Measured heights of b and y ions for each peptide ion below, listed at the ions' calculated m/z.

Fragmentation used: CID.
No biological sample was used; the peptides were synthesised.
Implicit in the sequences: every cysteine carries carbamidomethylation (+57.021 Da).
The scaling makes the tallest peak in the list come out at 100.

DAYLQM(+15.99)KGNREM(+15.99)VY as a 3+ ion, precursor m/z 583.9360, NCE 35
moz=182.081 | ab=8.8 | annotation=y1
moz=187.071 | ab=2.5 | annotation=b2
moz=281.150 | ab=3.4 | annotation=y2
moz=350.135 | ab=8.7 | annotation=b3
moz=357.168 | ab=0.4 | annotation=y5^2+
moz=428.185 | ab=0.9 | annotation=y3
moz=433.707 | ab=0.7 | annotation=b7^2+
moz=442.700 | ab=0.5 | annotation=y7^2+
moz=462.218 | ab=1.9 | annotation=b8^2+
moz=463.219 | ab=5.2 | annotation=b4
moz=506.748 | ab=2.3 | annotation=y8^2+
moz=519.240 | ab=1.2 | annotation=b9^2+
moz=591.277 | ab=0.6 | annotation=b5
moz=597.290 | ab=2.5 | annotation=b10^2+
moz=644.295 | ab=23.4 | annotation=y10^2+
moz=661.812 | ab=3.3 | annotation=b11^2+
moz=700.837 | ab=45.5 | annotation=y11^2+
moz=713.329 | ab=1.2 | annotation=y5
moz=735.329 | ab=30.4 | annotation=b12^2+
moz=738.313 | ab=1.5 | annotation=b6
moz=782.368 | ab=61.3 | annotation=y12^2+
moz=784.863 | ab=100.0 | annotation=b13^2+
moz=817.887 | ab=0.4 | annotation=y13^2+
moz=827.372 | ab=1.3 | annotation=y6
moz=866.408 | ab=0.5 | annotation=b7
moz=884.393 | ab=1.2 | annotation=y7
moz=923.429 | ab=0.4 | annotation=b8
moz=1012.488 | ab=0.6 | annotation=y8
moz=1037.472 | ab=0.1 | annotation=b9
moz=1287.582 | ab=0.1 | annotation=y10
moz=1322.616 | ab=0.1 | annotation=b11

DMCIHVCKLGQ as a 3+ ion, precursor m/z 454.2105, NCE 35
moz=147.076 | ab=2.4 | annotation=y1
moz=204.098 | ab=0.7 | annotation=y2
moz=223.142 | ab=0.3 | annotation=y4^2+
moz=247.075 | ab=7.3 | annotation=b2
moz=303.157 | ab=0.1 | annotation=y5^2+
moz=317.182 | ab=0.2 | annotation=y3
moz=329.128 | ab=0.7 | annotation=b5^2+
moz=352.692 | ab=2.9 | annotation=y6^2+
moz=378.662 | ab=0.9 | annotation=b6^2+
moz=407.105 | ab=4.7 | annotation=b3
moz=421.221 | ab=15.4 | annotation=y7^2+
moz=445.277 | ab=9.9 | annotation=y4
moz=458.677 | ab=0.1 | annotation=b7^2+
moz=477.763 | ab=23.4 | annotation=y8^2+
moz=520.189 | ab=0.6 | annotation=b4
moz=522.725 | ab=1.5 | annotation=b8^2+
moz=557.778 | ab=100.0 | annotation=y9^2+
moz=579.267 | ab=2.1 | annotation=b9^2+
moz=605.308 | ab=1.8 | annotation=y5
moz=607.778 | ab=5.6 | annotation=b10^2+
moz=623.299 | ab=4.8 | annotation=y10^2+
moz=657.248 | ab=0.7 | annotation=b5
moz=704.376 | ab=1.7 | annotation=y6
moz=756.317 | ab=0.1 | annotation=b6
moz=841.435 | ab=0.2 | annotation=y7
moz=916.347 | ab=0.1 | annotation=b7

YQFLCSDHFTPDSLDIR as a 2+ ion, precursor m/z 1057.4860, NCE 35
moz=403.230 | ab=10.7 | annotation=y3
moz=439.198 | ab=13.2 | annotation=b3
moz=526.219 | ab=6.9 | annotation=b8^2+
moz=532.275 | ab=6.2 | annotation=y9^2+
moz=552.282 | ab=20.2 | annotation=b4
moz=599.753 | ab=10.1 | annotation=b9^2+
moz=603.346 | ab=50.2 | annotation=y5
moz=650.277 | ab=2.3 | annotation=b10^2+
moz=658.318 | ab=3.3 | annotation=y11^2+
moz=698.803 | ab=36.9 | annotation=b11^2+
moz=701.833 | ab=22.9 | annotation=y12^2+
moz=712.312 | ab=6.5 | annotation=b5
moz=718.373 | ab=24.3 | annotation=y6
moz=756.317 | ab=26.8 | annotation=b12^2+
moz=781.849 | ab=16.7 | annotation=y13^2+
moz=799.344 | ab=29.4 | annotation=b6
moz=815.426 | ab=100.0 | annotation=y7
moz=838.391 | ab=44.6 | annotation=y14^2+
moz=856.375 | ab=16.4 | annotation=b14^2+
moz=914.371 | ab=18.0 | annotation=b7
moz=916.473 | ab=86.1 | annotation=y8
moz=970.430 | ab=16.1 | annotation=b16^2+
moz=1063.542 | ab=9.4 | annotation=y9
moz=1198.499 | ab=31.0 | annotation=b9
moz=1200.601 | ab=15.9 | annotation=y10
moz=1299.546 | ab=36.0 | annotation=b10
moz=1315.628 | ab=16.2 | annotation=y11
moz=1396.599 | ab=3.3 | annotation=b11
moz=1402.660 | ab=33.3 | annotation=y12
moz=1511.626 | ab=42.6 | annotation=b12
moz=1562.690 | ab=15.9 | annotation=y13
moz=1675.774 | ab=7.6 | annotation=y14
moz=1826.769 | ab=46.2 | annotation=b15
moz=1950.901 | ab=11.5 | annotation=y16

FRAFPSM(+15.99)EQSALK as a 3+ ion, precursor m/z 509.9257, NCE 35
moz=147.113 | ab=3.9 | annotation=y1
moz=152.592 | ab=0.1 | annotation=b2^2+
moz=166.121 | ab=1.1 | annotation=y3^2+
moz=188.111 | ab=0.3 | annotation=b3^2+
moz=260.197 | ab=10.2 | annotation=y2
moz=273.666 | ab=1.9 | annotation=y5^2+
moz=304.177 | ab=2.4 | annotation=b2
moz=310.171 | ab=23.1 | annotation=b5^2+
moz=331.234 | ab=11.8 | annotation=y3
moz=338.187 | ab=4.0 | annotation=y6^2+
moz=353.687 | ab=29.1 | annotation=b6^2+
moz=375.214 | ab=4.2 | annotation=b3
moz=411.705 | ab=58.5 | annotation=y7^2+
moz=418.266 | ab=90.8 | annotation=y4
moz=427.205 | ab=81.8 | annotation=b7^2+
moz=455.221 | ab=2.9 | annotation=y8^2+
moz=491.726 | ab=74.8 | annotation=b8^2+
moz=522.282 | ab=72.9 | annotation=b4
moz=546.325 | ab=35.1 | annotation=y5
moz=555.755 | ab=14.3 | annotation=b9^2+
moz=577.282 | ab=3.3 | annotation=y10^2+
moz=599.271 | ab=8.2 | annotation=b10^2+
moz=612.800 | ab=3.9 | annotation=y11^2+
moz=619.335 | ab=1.9 | annotation=b5
moz=634.790 | ab=13.3 | annotation=b11^2+
moz=675.367 | ab=100.0 | annotation=y6
moz=690.851 | ab=4.9 | annotation=y12^2+
moz=691.332 | ab=72.6 | annotation=b12^2+
moz=706.367 | ab=31.2 | annotation=b6
moz=822.403 | ab=25.2 | annotation=y7
moz=853.403 | ab=5.6 | annotation=b7
moz=909.435 | ab=6.7 | annotation=y8
moz=982.445 | ab=1.2 | annotation=b8
moz=1006.487 | ab=0.5 | annotation=y9
moz=1110.504 | ab=0.1 | annotation=b9
moz=1153.556 | ab=0.1 | annotation=y10
moz=1268.573 | ab=0.2 | annotation=b11

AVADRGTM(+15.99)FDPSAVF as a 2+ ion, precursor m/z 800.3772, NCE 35
moz=265.155 | ab=2.4 | annotation=y2
moz=336.177 | ab=0.4 | annotation=b7^2+
moz=336.192 | ab=0.4 | annotation=y3
moz=357.177 | ab=0.4 | annotation=b4
moz=513.278 | ab=0.4 | annotation=b5
moz=520.277 | ab=16.9 | annotation=y5
moz=540.743 | ab=0.9 | annotation=b10^2+
moz=570.299 | ab=0.5 | annotation=b6
moz=632.785 | ab=5.3 | annotation=b12^2+
moz=635.304 | ab=10.5 | annotation=y6
moz=668.304 | ab=37.9 | annotation=b13^2+
moz=671.347 | ab=1.5 | annotation=b7
moz=715.324 | ab=4.7 | annotation=y13^2+
moz=717.838 | ab=100.0 | annotation=b14^2+
moz=782.372 | ab=23.1 | annotation=y7
moz=818.383 | ab=4.1 | annotation=b8
moz=929.407 | ab=1.6 | annotation=y8
moz=965.451 | ab=8.9 | annotation=b9
moz=1030.455 | ab=0.8 | annotation=y9
moz=1080.478 | ab=29.2 | annotation=b10
moz=1087.476 | ab=0.7 | annotation=y10
moz=1177.531 | ab=1.2 | annotation=b11
moz=1264.563 | ab=2.4 | annotation=b12
moz=1335.600 | ab=8.0 | annotation=b13
moz=1429.642 | ab=0.2 | annotation=y13
moz=1434.668 | ab=0.3 | annotation=b14

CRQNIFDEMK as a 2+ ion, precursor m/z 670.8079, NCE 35
moz=278.153 | ab=28.2 | annotation=y2
moz=317.139 | ab=4.7 | annotation=b2
moz=335.149 | ab=0.2 | annotation=y5^2+
moz=407.196 | ab=21.2 | annotation=y3
moz=410.200 | ab=2.8 | annotation=b6^2+
moz=445.198 | ab=4.0 | annotation=b3
moz=448.713 | ab=1.1 | annotation=y7^2+
moz=467.714 | ab=5.1 | annotation=b7^2+
moz=522.223 | ab=16.6 | annotation=y4
moz=532.235 | ab=14.5 | annotation=b8^2+
moz=559.241 | ab=9.6 | annotation=b4
moz=590.793 | ab=2.8 | annotation=y9^2+
moz=597.755 | ab=7.8 | annotation=b9^2+
moz=672.325 | ab=0.3 | annotation=b5
moz=782.375 | ab=4.2 | annotation=y6
moz=819.393 | ab=24.3 | annotation=b6
moz=896.418 | ab=4.7 | annotation=y7
moz=934.420 | ab=100.0 | annotation=b7
moz=1024.477 | ab=4.3 | annotation=y8
moz=1063.463 | ab=74.8 | annotation=b8
moz=1180.578 | ab=0.9 | annotation=y9
moz=1194.503 | ab=39.8 | annotation=b9

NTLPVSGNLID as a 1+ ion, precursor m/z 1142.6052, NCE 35
moz=329.182 | ab=0.2 | annotation=b3
moz=360.213 | ab=0.1 | annotation=y3
moz=426.235 | ab=1.1 | annotation=b4
moz=474.256 | ab=0.1 | annotation=y4
moz=525.303 | ab=2.0 | annotation=b5
moz=531.277 | ab=0.3 | annotation=y5
moz=612.335 | ab=2.0 | annotation=b6
moz=618.309 | ab=9.1 | annotation=y6
moz=669.357 | ab=1.4 | annotation=b7
moz=717.378 | ab=0.3 | annotation=y7
moz=783.400 | ab=3.1 | annotation=b8
moz=814.430 | ab=100.0 | annotation=y8
moz=896.484 | ab=21.7 | annotation=b9
moz=927.515 | ab=18.2 | annotation=y9
moz=1009.568 | ab=28.1 | annotation=b10
moz=1028.562 | ab=1.5 | annotation=y10

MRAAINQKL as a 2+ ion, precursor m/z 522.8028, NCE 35
moz=260.197 | ab=15.3 | annotation=y2
moz=272.157 | ab=1.1 | annotation=b5^2+
moz=288.149 | ab=8.7 | annotation=b2
moz=308.195 | ab=0.1 | annotation=y5^2+
moz=329.179 | ab=3.4 | annotation=b6^2+
moz=359.186 | ab=2.7 | annotation=b3
moz=379.232 | ab=0.8 | annotation=y7^2+
moz=388.255 | ab=1.9 | annotation=y3
moz=393.208 | ab=5.3 | annotation=b7^2+
moz=430.223 | ab=19.7 | annotation=b4
moz=457.255 | ab=22.9 | annotation=b8^2+
moz=457.283 | ab=22.9 | annotation=y8^2+
moz=502.298 | ab=8.6 | annotation=y4
moz=543.307 | ab=60.6 | annotation=b5
moz=615.382 | ab=2.4 | annotation=y5
moz=657.350 | ab=44.7 | annotation=b6
moz=686.420 | ab=1.3 | annotation=y6
moz=757.457 | ab=11.3 | annotation=y7
moz=785.409 | ab=100.0 | annotation=b7
moz=913.504 | ab=5.6 | annotation=b8
moz=913.558 | ab=5.6 | annotation=y8

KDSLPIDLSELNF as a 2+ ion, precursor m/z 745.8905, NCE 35
moz=244.129 | ab=10.5 | annotation=b2
moz=280.129 | ab=12.5 | annotation=y2
moz=331.161 | ab=1.3 | annotation=b3
moz=385.208 | ab=0.1 | annotation=b7^2+
moz=393.213 | ab=6.5 | annotation=y3
moz=441.750 | ab=0.4 | annotation=b8^2+
moz=444.245 | ab=53.1 | annotation=b4
moz=485.266 | ab=0.3 | annotation=b9^2+
moz=522.256 | ab=4.3 | annotation=y4
moz=541.298 | ab=2.4 | annotation=b5
moz=549.787 | ab=2.8 | annotation=b10^2+
moz=609.288 | ab=20.3 | annotation=y5
moz=654.382 | ab=43.4 | annotation=b6
moz=663.351 | ab=20.4 | annotation=b12^2+
moz=722.372 | ab=11.3 | annotation=y6
moz=769.409 | ab=19.5 | annotation=b7
moz=837.399 | ab=13.3 | annotation=y7
moz=882.493 | ab=62.9 | annotation=b8
moz=950.483 | ab=2.1 | annotation=y8
moz=969.525 | ab=16.4 | annotation=b9
moz=1047.536 | ab=100.0 | annotation=y9
moz=1098.568 | ab=21.1 | annotation=b10
moz=1160.620 | ab=2.1 | annotation=y10
moz=1211.652 | ab=41.4 | annotation=b11
moz=1247.652 | ab=1.0 | annotation=y11
moz=1325.695 | ab=2.4 | annotation=b12
moz=1362.679 | ab=0.2 | annotation=y12

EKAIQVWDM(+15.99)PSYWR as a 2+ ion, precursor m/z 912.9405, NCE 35
moz=329.182 | ab=6.4 | annotation=b3
moz=361.198 | ab=7.0 | annotation=y2
moz=428.240 | ab=0.5 | annotation=b7^2+
moz=442.266 | ab=8.2 | annotation=b4
moz=485.708 | ab=1.4 | annotation=y7^2+
moz=485.753 | ab=1.4 | annotation=b8^2+
moz=524.262 | ab=8.6 | annotation=y3
moz=570.325 | ab=6.2 | annotation=b5
moz=611.294 | ab=7.7 | annotation=y4
moz=628.282 | ab=0.5 | annotation=y9^2+
moz=651.313 | ab=23.9 | annotation=b11^2+
moz=669.393 | ab=19.0 | annotation=b6
moz=708.346 | ab=62.4 | annotation=y5
moz=732.845 | ab=1.9 | annotation=b12^2+
moz=748.853 | ab=2.8 | annotation=y11^2+
moz=784.372 | ab=3.5 | annotation=y12^2+
moz=825.885 | ab=0.4 | annotation=b13^2+
moz=855.382 | ab=100.0 | annotation=y6
moz=855.472 | ab=100.0 | annotation=b7
moz=970.409 | ab=82.9 | annotation=y7
moz=970.499 | ab=82.9 | annotation=b8
moz=1117.535 | ab=14.5 | annotation=b9
moz=1156.488 | ab=77.2 | annotation=y8
moz=1214.587 | ab=0.7 | annotation=b10
moz=1255.556 | ab=33.2 | annotation=y9
moz=1301.620 | ab=1.8 | annotation=b11
moz=1383.615 | ab=27.6 | annotation=y10
moz=1464.683 | ab=1.8 | annotation=b12
moz=1496.699 | ab=9.7 | annotation=y11
moz=1567.736 | ab=14.6 | annotation=y12
moz=1650.762 | ab=2.0 | annotation=b13

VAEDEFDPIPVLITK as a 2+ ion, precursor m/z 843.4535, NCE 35
moz=248.160 | ab=4.1 | annotation=y2
moz=300.155 | ab=2.3 | annotation=b3
moz=361.245 | ab=7.7 | annotation=y3
moz=392.271 | ab=2.0 | annotation=y7^2+
moz=415.182 | ab=4.8 | annotation=b4
moz=440.797 | ab=1.0 | annotation=y8^2+
moz=474.329 | ab=14.4 | annotation=y4
moz=498.310 | ab=2.0 | annotation=y9^2+
moz=544.225 | ab=12.6 | annotation=b5
moz=573.397 | ab=1.4 | annotation=y5
moz=636.366 | ab=4.1 | annotation=y11^2+
moz=670.450 | ab=67.5 | annotation=y6
moz=691.293 | ab=18.7 | annotation=b6
moz=693.879 | ab=0.8 | annotation=y12^2+
moz=758.401 | ab=11.1 | annotation=y13^2+
moz=783.534 | ab=2.5 | annotation=y7
moz=793.919 | ab=3.0 | annotation=y14^2+
moz=806.320 | ab=60.4 | annotation=b7
moz=880.587 | ab=100.0 | annotation=y8
moz=903.373 | ab=0.9 | annotation=b8
moz=995.614 | ab=64.1 | annotation=y9
moz=1016.457 | ab=43.6 | annotation=b9
moz=1113.510 | ab=2.4 | annotation=b10
moz=1142.682 | ab=44.8 | annotation=y10
moz=1212.578 | ab=12.7 | annotation=b11
moz=1271.725 | ab=7.6 | annotation=y11
moz=1325.662 | ab=11.3 | annotation=b12
moz=1386.751 | ab=9.8 | annotation=y12
moz=1438.746 | ab=15.5 | annotation=b13
moz=1515.794 | ab=2.2 | annotation=y13
moz=1539.794 | ab=4.7 | annotation=b14